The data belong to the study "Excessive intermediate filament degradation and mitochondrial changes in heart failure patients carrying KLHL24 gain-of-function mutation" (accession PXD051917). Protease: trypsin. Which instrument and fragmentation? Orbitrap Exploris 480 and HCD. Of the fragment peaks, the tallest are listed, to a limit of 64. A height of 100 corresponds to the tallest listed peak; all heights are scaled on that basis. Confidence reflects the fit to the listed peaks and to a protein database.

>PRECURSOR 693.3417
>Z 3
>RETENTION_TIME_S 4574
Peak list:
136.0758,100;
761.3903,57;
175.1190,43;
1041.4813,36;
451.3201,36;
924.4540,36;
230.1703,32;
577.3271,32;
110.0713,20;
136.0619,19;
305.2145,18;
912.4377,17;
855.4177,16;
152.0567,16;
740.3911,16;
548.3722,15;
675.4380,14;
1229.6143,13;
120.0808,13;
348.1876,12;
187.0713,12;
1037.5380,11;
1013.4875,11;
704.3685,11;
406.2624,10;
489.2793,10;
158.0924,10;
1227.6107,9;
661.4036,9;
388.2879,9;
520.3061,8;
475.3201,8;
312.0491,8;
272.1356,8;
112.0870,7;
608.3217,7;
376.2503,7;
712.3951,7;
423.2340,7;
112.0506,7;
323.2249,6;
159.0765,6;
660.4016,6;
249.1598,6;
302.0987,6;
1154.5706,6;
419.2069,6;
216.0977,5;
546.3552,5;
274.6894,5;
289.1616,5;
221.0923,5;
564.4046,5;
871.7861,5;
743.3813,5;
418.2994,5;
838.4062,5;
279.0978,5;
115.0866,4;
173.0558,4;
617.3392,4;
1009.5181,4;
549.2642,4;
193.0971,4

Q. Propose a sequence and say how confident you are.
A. {"[+304.2071]-TNGYDGELYGSQSLNR": "99%"}

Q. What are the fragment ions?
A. 175.1190 = y1+ | 289.1616 = y2+ | 489.2793 = y4+ | 617.3392 = y5+ | 704.3685 = y6+ | 761.3903 = y7+ | 924.4540 = y8+ | 1037.5380 = y9+ | 406.2624 = b1+ | 520.3061 = b2+ | 577.3271 = b3+ | 740.3911 = b4+ | 855.4177 = b5+ | 912.4377 = b6+ | 1041.4813 = b7+ | 1154.5706 = b8+ | 158.0924 = y1-NH3+ | 272.1356 = y2-NH3+ | 743.3813 = y7-H2O+ | 712.3951 = a4+ | 1013.4875 = a7+ | 159.0765 = internal GE-CO | 173.0558 = internal DG | 187.0713 = internal GE | 193.0971 = internal GY-CO | 216.0977 = internal SQ | 221.0923 = internal GY | 279.0978 = internal YD | 302.0987 = internal DGE | 112.0870 = imm. R-NH3 | 136.0758 = imm. Y | 305.2145 = whole tag

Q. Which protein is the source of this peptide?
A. Isoform 4 of Leucine-rich repeat flightless-interacting protein 1 (LRRFIP1, Q32MZ4-4), residues 129 to 144.

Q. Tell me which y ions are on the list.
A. y1, y2, y4, y5, y6, y7, y8 and y9.

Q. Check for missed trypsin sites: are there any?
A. Zero missed sites.

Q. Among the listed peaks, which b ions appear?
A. b1, b2, b3, b4, b5, b6, b7 and b8.